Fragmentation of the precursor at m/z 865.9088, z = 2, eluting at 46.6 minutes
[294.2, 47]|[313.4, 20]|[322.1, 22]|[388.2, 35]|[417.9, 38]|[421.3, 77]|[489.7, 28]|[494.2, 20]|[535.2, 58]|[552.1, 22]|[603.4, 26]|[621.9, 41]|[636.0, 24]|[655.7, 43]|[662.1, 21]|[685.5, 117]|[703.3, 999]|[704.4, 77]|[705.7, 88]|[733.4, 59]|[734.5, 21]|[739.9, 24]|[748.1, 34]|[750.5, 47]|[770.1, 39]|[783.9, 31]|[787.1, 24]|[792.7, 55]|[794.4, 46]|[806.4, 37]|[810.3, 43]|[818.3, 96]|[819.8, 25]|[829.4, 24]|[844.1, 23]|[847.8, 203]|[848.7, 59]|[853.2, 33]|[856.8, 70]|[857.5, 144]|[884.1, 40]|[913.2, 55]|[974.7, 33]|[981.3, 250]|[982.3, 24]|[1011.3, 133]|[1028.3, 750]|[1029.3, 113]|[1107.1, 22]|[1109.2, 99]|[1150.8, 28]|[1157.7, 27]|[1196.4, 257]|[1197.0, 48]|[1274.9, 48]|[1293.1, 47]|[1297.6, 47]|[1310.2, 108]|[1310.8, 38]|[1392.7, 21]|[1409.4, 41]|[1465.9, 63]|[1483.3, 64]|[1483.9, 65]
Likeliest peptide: C[Propionamide]FVNSKYDPATGETK
Assignment confidence: very high
Modified residues: propionamide on C1 | Monoisotopic mass: 1729.7981 Da | Precursor mass error: +2.8 ppm | Share of listed intensity explained: 61% | Bonds covered: 7 of 14 | Source protein: Adenylyl-sulfate reductase subunit alpha (aprA, A0ABQ0E4A1) | Organism: Desulfovibrio falkowii | Order not shown by the fragments: C1-F2, N4-S5, P9-T11, G12-K15
Assignments:
* 322.1 = b2
* 655.7 = y12 2+
* 703.3 = y7
* 704.4 = y7 iso1
* 705.7 = y13 2+
* 818.3 = y8
* 856.8 = p-H2O 2+
* 913.2 = b7
* 981.3 = y9
* 982.3 = y9 iso1
* 1011.3 = b8-NH3
* 1028.3 = b8
* 1029.3 = b8 iso1
* 1109.2 = y10
* 1196.4 = y11 or b10
* 1297.6 = b11
* 1310.2 = y12
* 1409.4 = y13

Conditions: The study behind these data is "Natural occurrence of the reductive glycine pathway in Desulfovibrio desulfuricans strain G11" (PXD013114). Sample organism: Desulfovibrio falkowii. Sample details: strain: G11 (DSM 7057); material: cells; medium: heterotrophic (acetate/H2/CO2/sulphate); time: late exponential phase. The peptides result from digestion with trypsin. The peptide ions were fragmented by CID; the mass spectrometer was LTQ Orbitrap. Fragment m/z values are accurate only to about 0.5.